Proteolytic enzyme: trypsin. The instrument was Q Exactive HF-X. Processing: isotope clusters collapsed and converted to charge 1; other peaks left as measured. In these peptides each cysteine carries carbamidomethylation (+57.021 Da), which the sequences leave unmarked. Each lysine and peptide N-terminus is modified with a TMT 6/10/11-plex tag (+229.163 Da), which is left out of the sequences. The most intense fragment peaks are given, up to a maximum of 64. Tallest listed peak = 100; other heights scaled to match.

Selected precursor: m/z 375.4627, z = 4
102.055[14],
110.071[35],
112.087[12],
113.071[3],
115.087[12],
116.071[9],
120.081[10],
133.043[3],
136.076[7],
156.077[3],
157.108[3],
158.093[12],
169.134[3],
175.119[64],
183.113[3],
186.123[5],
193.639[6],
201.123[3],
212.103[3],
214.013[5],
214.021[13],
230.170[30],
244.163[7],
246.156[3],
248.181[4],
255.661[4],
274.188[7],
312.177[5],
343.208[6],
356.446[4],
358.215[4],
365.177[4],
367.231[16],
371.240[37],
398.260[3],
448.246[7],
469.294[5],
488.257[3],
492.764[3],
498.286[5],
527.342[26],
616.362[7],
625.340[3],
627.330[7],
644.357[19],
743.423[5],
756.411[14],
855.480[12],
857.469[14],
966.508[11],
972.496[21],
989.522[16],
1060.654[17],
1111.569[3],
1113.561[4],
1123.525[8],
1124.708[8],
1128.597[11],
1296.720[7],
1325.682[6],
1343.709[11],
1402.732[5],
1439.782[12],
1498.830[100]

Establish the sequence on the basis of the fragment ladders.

The precursor, m/z 375.4627 with charge state 4+, has neutral mass 1497.822 Da.

Stepping through the y ions from the C-terminus, beginning from water plus a proton (19.018):
y1 175.119: +156.101 = R
y2 274.188: +99.069 = V
y3 371.240: +97.052 = P
y4 527.342: +156.102 = R
y6 756.411: +229.069 = a gap, perhaps D + N
y7 855.480: +99.069 = V
y9 1113.561: +258.081 = tentatively E + E
Spacing between the final y ion and MH+: 385.27 = R with the terminal +229.16

From a start of one proton (1.007), the b ions read from the N-terminal end:
b 644.357: +643.350 = an unassigned stretch
b 743.423: +99.066 = V
b 857.469: +114.046 = N
b 972.496: +115.027 = D
b 1128.597: +156.101 = R
Last b ion to whole peptide (MH+, less water): 352.22 = an unassigned stretch

Partial sequence: R[258.081 Da]VNDRPVR.

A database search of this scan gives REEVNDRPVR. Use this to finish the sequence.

The gap of 258.081 is EE, calculated 258.085.
Peptide mass: 1497.821 Da (calculated).

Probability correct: 0.99
What each peak is:
1498.830	precursor
175.119	y1
371.240	y3
230.170	cleaved tag
527.342	y4
972.496	b6
644.357	b3
102.055	imm(E)
756.411	y6
857.469	b5
112.087	imm(R-NH3)
158.093	y1-NH3
855.480	y7
966.508	y8-H2O
1128.597	b7
274.188	y2
616.362	a3
627.330	b3-NH3
193.639	b1^2
498.286	b2-NH3
186.123	y3^2
743.423	b4
1113.561	y9
255.661	y4-NH3^2
625.340	y5-NH3
1111.569	b7-NH3
492.764	y8^2
157.108	y1-H2O